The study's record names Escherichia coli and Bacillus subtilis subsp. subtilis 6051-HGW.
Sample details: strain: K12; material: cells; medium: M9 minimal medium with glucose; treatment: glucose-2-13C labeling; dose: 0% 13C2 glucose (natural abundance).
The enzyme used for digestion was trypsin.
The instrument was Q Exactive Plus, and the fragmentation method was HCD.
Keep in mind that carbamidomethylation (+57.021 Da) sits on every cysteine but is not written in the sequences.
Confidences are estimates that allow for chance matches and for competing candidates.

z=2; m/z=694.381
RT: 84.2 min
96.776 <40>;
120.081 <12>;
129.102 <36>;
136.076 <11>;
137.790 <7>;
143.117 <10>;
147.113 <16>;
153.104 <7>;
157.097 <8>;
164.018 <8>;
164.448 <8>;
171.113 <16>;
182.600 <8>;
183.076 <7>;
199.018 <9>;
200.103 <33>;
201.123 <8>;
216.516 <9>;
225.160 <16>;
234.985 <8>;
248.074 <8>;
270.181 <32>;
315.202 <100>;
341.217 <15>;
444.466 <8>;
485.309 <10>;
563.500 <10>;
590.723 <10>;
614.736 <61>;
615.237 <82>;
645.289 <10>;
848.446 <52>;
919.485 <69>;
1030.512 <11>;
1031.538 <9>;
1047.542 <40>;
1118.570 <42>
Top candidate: LGVAQADFTGLPAK - confident, 99%
Bonds covered: 8 of 13
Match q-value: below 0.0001
Protein: Chromosome partition protein MukF (mukF, Q8XDG2)
Protein's organism: Escherichia coli
Neutral mass: 1386.747 Da
Fragment ions:
96.776 <40> <none>;
120.081 <12> <F immonium>;
129.102 <36> <y1-H2O>;
136.076 <11> <none>;
137.790 <7> <none>;
143.117 <10> <a2>;
147.113 <16> <y1>;
153.104 <7> <b2-H2O>;
157.097 <8> <internal GV>;
164.018 <8> <none>;
164.448 <8> <none>;
171.113 <16> <b2>;
182.600 <8> <none>;
183.076 <7> <none>;
199.018 <9> <none>;
200.103 <33> <internal AQ>;
201.123 <8> <y2-NH3>;
216.516 <9> <none>;
225.160 <16> <none>;
234.985 <8> <none>;
248.074 <8> <none>;
270.181 <32> <b3>;
315.202 <100> <y3>;
341.217 <15> <b4>;
444.466 <8> <none>;
485.309 <10> <y5>;
563.500 <10> <none>;
590.723 <10> <none>;
614.736 <61> <none>;
615.237 <82> <none>;
645.289 <10> <none>;
848.446 <52> <y8>;
919.485 <69> <y9>;
1030.512 <11> <y10-NH3>;
1031.538 <9> <none>;
1047.542 <40> <y10>;
1118.570 <42> <y11>